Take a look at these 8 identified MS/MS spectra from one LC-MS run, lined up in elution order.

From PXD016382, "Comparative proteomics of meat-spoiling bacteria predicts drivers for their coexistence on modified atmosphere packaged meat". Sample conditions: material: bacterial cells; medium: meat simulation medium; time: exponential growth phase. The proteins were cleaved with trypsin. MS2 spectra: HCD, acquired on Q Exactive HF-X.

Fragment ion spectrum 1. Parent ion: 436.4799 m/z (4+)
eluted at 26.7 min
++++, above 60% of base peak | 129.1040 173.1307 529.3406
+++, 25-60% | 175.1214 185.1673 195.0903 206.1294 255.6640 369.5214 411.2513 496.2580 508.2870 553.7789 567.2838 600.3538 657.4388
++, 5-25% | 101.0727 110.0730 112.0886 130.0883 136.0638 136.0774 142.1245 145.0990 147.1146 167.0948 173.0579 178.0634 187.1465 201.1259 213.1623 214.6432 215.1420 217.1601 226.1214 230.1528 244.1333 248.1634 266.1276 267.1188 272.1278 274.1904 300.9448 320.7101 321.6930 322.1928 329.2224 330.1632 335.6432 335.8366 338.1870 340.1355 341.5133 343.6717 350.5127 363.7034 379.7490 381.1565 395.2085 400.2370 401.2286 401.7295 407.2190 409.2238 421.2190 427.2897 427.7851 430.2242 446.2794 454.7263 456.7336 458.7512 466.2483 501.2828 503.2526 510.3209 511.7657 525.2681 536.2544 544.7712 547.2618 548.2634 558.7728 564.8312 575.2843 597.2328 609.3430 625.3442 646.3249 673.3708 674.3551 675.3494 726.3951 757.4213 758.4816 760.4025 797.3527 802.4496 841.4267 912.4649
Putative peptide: KQHDRNEPQLSAYR as its M+1 isotope [90%]
Protein match: Small ribosomal subunit protein bS20 (rpsT, A0AB35G214)
Stretches of unproven order: K1-E7
Fragment annotation: 101.07 -> Imm-Q, 110.07 -> Imm-H, 112.09 -> Imm-R-NH3, 136.08 -> Imm-Y, 175.12 -> y1, 335.84 -> b8³⁺, 338.19 -> y2, 409.22 -> y3, 454.73 -> b7²⁺, 496.26 -> y4, 503.25 -> b8²⁺, 558.77 -> b9-NH3²⁺, 567.28 -> b9²⁺, 609.34 -> y5

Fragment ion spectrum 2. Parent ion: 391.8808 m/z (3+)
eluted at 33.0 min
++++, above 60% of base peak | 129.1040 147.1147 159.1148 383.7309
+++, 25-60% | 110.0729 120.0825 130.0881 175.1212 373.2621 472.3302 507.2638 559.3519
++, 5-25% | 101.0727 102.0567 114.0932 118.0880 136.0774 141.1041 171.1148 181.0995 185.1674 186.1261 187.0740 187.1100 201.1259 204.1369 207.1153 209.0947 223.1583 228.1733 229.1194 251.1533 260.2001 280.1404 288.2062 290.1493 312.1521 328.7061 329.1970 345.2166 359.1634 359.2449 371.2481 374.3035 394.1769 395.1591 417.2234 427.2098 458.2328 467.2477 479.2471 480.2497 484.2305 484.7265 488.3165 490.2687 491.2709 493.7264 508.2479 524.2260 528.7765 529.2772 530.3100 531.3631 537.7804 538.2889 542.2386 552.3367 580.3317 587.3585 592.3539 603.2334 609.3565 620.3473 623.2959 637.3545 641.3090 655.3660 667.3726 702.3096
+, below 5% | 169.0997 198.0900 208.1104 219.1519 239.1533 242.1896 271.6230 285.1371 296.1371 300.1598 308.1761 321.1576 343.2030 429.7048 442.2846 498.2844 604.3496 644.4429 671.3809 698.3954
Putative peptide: VKN[Deamidated]DEDVRVV [90%]
Stretches of unproven order: none
Fragment annotation: 102.06 -> Imm-E, 118.09 -> y1, 228.17 -> b2, 285.14 -> b5-H2O²⁺, 343.20 -> b3, 373.26 -> y3, 458.23 -> b4, 472.33 -> y4, 479.25 -> b8²⁺, 528.78 -> b9²⁺, 529.28 -> b9²⁺ iso1, 537.78 -> y9²⁺, 587.36 -> y5, 698.40 -> y6-H2O, 702.31 -> b6

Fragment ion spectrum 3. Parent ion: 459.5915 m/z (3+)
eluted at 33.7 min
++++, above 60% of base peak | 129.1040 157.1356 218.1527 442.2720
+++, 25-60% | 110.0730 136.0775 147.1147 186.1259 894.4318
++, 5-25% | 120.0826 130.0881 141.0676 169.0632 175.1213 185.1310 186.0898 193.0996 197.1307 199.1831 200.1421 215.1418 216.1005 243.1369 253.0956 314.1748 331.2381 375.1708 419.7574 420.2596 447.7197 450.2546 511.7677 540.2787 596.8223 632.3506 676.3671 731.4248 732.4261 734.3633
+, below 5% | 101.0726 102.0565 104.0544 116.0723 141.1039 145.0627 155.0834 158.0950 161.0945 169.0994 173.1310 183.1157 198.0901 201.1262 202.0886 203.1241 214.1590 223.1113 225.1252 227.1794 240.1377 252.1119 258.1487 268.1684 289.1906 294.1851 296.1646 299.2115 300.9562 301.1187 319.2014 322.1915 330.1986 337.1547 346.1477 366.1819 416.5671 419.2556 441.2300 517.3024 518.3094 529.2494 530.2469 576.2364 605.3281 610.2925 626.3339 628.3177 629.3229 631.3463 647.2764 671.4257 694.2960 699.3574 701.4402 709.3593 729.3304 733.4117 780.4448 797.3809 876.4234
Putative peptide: ALLGKPGYEEATK [90%]; ALLGKPGYEETAK [5%]
The peaks leave doubt about the order of one residue pair.
Stretches of unproven order: A1-L2, G7-E10, A11-T12
Fragment annotation, assuming the first: 102.06 -> Imm-E, 116.07 -> y2-NH3²⁺, 129.10 -> y1-H2O, 130.09 -> y1-NH3, 136.08 -> Imm-Y, 147.11 -> y1, 157.14 -> a2, 185.13 -> b2, 299.21 -> internal LGK, 319.20 -> y3, 447.72 -> y8²⁺, 511.77 -> y9²⁺, 540.28 -> y10²⁺, 576.24 -> internal PGYEE, 596.82 -> y11²⁺, 647.28 -> internal PGYEEA, 797.38 -> y7, 876.42 -> y8-H2O, 894.43 -> y8

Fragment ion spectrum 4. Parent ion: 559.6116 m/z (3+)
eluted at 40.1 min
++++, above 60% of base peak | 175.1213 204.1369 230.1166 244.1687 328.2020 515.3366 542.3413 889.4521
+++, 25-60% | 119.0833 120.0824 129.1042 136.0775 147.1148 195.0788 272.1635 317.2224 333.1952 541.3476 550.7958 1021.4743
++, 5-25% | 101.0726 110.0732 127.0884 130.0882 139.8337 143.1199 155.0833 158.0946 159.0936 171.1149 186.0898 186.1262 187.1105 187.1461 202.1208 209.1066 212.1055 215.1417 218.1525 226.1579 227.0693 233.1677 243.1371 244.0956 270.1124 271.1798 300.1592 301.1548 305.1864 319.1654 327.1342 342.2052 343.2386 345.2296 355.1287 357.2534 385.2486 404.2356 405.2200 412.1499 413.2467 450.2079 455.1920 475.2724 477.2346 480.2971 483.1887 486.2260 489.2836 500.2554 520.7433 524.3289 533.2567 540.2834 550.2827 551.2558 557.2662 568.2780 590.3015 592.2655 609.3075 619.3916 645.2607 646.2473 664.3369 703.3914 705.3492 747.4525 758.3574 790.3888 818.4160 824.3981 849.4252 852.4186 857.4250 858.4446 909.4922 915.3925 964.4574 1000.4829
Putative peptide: AHNLETSAFIDGDTGK as its M+1 isotope [99%]
Protein match: Uncharacterized protein (C122C_1299, A0ABP2B4V9)
Stretches of unproven order: A1-H2, N3-A8, G12-D13
Fragment annotation: 110.07 -> Imm-H, 120.08 -> Imm-F, 129.10 -> y1-H2O, 130.09 -> y1-NH3, 147.11 -> y1, 186.13 -> y2-H2O, 187.11 -> y2-NH3, 204.14 -> y2, 209.11 -> b2, 230.12 -> y5-H2O²⁺, 305.19 -> y3, 477.23 -> y5, 592.27 -> y6, 705.35 -> y7, 824.40 -> b8, 852.42 -> y8

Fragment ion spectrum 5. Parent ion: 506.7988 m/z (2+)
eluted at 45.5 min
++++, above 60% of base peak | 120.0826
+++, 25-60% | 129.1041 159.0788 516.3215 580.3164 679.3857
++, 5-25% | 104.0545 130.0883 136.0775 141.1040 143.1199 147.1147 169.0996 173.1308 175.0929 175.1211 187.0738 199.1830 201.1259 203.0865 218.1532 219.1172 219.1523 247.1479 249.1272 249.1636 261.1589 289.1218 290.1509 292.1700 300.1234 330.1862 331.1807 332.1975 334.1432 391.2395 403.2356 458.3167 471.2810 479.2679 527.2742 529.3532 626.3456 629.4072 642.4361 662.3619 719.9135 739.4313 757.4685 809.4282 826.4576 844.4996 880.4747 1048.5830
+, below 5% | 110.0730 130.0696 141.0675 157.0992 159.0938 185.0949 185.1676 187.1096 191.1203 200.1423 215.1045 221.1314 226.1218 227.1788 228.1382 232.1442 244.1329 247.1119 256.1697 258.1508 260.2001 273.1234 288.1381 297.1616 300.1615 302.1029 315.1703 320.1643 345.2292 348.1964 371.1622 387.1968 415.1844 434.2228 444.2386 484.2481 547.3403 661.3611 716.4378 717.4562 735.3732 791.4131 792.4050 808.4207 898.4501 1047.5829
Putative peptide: APSDLAIIGR [90%]
Stretches of unproven order: none
Fragment annotation: 141.10 -> a2, 169.10 -> b2, 175.12 -> y1, 228.14 -> a3, 232.14 -> y2, 345.23 -> y3, 371.16 -> b4, 458.32 -> y4, 471.28 -> y9²⁺, 484.25 -> b5, 529.35 -> y5, 642.44 -> y6, 757.47 -> y7, 844.50 -> y8

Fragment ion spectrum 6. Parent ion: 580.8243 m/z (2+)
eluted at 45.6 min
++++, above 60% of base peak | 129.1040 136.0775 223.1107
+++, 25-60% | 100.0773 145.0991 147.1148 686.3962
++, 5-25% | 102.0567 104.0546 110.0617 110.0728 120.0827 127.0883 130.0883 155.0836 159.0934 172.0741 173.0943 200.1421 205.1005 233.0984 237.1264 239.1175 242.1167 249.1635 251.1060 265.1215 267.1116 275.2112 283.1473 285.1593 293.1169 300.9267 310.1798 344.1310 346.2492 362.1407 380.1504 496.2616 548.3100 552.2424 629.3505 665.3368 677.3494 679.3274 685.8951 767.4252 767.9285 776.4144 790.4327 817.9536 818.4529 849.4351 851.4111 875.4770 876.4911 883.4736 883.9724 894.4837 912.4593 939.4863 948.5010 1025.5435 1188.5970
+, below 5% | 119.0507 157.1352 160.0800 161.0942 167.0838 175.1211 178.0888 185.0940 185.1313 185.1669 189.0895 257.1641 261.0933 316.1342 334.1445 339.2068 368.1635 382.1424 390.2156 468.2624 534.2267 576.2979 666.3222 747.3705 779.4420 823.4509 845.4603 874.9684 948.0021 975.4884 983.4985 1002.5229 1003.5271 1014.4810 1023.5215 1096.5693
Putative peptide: GNLVVTWSQR as its M+1 isotope [90%]
Protein match: Cytochrome B (KIJ07_03215, A0ABS7V287)
Stretches of unproven order: G1-N2, S8-Q9
Fragment annotation: 159.09 -> Imm-W, 172.07 -> b2, 175.12 -> y1, 257.16 -> a3, 285.16 -> b3, 390.22 -> y3, 576.30 -> y4, 677.35 -> y5, 776.41 -> y6, 875.48 -> y7

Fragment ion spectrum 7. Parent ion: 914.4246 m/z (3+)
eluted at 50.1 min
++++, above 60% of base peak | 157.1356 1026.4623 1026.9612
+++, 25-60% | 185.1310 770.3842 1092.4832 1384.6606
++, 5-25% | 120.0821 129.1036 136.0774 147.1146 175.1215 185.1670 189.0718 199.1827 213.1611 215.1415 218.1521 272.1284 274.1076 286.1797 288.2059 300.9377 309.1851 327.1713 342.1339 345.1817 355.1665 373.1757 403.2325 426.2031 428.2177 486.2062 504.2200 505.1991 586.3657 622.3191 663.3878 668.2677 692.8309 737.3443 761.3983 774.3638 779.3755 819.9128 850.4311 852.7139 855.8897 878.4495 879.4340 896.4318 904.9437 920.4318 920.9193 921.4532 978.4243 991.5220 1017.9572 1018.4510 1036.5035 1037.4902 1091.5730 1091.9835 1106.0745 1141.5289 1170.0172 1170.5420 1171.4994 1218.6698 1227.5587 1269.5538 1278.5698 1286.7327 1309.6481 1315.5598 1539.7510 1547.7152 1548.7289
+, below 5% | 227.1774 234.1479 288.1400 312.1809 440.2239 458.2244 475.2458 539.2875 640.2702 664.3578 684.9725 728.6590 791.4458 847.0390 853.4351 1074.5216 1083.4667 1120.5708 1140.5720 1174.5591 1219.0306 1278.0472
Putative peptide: AITN[Deamidated]GVMPDEYYPNHDAIDFYHR as its M+2 isotope [90%]
Protein match: 6-phospho-beta-glucosidase (KIJ12_09195, A0A9Q3XU34)
Stretches of unproven order: A1-I2, P8-D9, P13-H15
Fragment annotation: 120.08 -> Imm-F, 136.08 -> Imm-Y, 157.14 -> a2, 175.12 -> y1, 185.13 -> b2, 272.13 -> internal N[Deamidated]GV, 274.11 -> internal TN[Deamidated]G, 286.18 -> b3, 288.14 -> internal GVM, 312.18 -> y2, 342.13 -> internal PDE, 373.18 -> internal TN[Deamidated]GV, 440.22 -> b5-H2O, 458.22 -> b5, 475.25 -> y3, 505.20 -> internal PDEY, 539.29 -> b6-H2O, 622.32 -> y4, 668.27 -> internal PDEYY, 692.83 -> y11²⁺, 737.34 -> y5, 774.36 -> y12²⁺, 850.43 -> y6, 855.89 -> y13²⁺, 920.43 -> y14²⁺, 921.45 -> y7, 1017.96 -> y16-NH3²⁺, 1018.45 -> y16-NH3²⁺ iso1, 1026.46 -> y16²⁺, 1026.96 -> y16²⁺ iso1, 1036.50 -> y8, 1083.47 -> y17-NH3²⁺, 1091.98 -> y17²⁺, 1092.48 -> y17²⁺ iso1, 1141.53 -> y18²⁺, 1170.02 -> y19²⁺, 1219.03 -> y20-NH3²⁺, 1227.56 -> y20²⁺, 1269.55 -> y21-NH3²⁺, 1278.05 -> y21²⁺, 1384.66 -> y11, 1547.72 -> y12, 1548.73 -> y12 iso1

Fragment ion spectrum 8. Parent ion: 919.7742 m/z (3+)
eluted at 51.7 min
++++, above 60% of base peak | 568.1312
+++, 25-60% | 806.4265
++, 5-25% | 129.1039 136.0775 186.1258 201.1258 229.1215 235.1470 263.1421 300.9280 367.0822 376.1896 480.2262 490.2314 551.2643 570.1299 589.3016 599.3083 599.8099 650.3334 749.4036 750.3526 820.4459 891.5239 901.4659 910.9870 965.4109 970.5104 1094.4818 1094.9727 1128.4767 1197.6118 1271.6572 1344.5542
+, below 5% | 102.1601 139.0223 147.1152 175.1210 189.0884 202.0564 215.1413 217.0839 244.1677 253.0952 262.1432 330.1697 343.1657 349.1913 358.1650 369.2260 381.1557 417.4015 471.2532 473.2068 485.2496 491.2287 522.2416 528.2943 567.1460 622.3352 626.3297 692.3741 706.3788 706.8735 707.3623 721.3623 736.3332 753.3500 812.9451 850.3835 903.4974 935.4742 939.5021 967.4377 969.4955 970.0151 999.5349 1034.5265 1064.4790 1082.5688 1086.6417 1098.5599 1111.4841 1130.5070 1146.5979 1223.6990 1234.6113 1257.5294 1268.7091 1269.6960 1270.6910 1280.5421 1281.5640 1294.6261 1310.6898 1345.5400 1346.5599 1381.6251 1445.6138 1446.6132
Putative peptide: VYGKPFNYIDITSEYDNM[Oxidation]VNNDK as its M+2 isotope [99%]
Stretches of unproven order: V1-Y2, G3-F6
Fragment annotation: 129.10 -> y1-H2O, 136.08 -> Imm-Y, 147.12 -> y1, 235.15 -> a2, 262.14 -> y2, 263.14 -> b2, 330.17 -> internal DIT, 349.19 -> internal YGK, 376.19 -> y3, 473.21 -> y4-NH3, 485.25 -> b8²⁺, 490.23 -> y4, 522.24 -> internal PFNY, 528.29 -> b5-NH3, 589.30 -> y5, 599.31 -> b10²⁺, 599.81 -> b10²⁺ iso1, 692.37 -> b6, 706.38 -> b12²⁺, 736.33 -> y6, 750.35 -> internal PFNYID, 806.43 -> b7, 850.38 -> y7, 965.41 -> y8, 969.50 -> b8, 1064.48 -> y9-CH4SO, 1082.57 -> b9, 1128.48 -> y9, 1197.61 -> b10, 1257.53 -> y10, 1310.69 -> b11, 1344.55 -> y11, 1445.61 -> y12, 1446.61 -> y12 iso1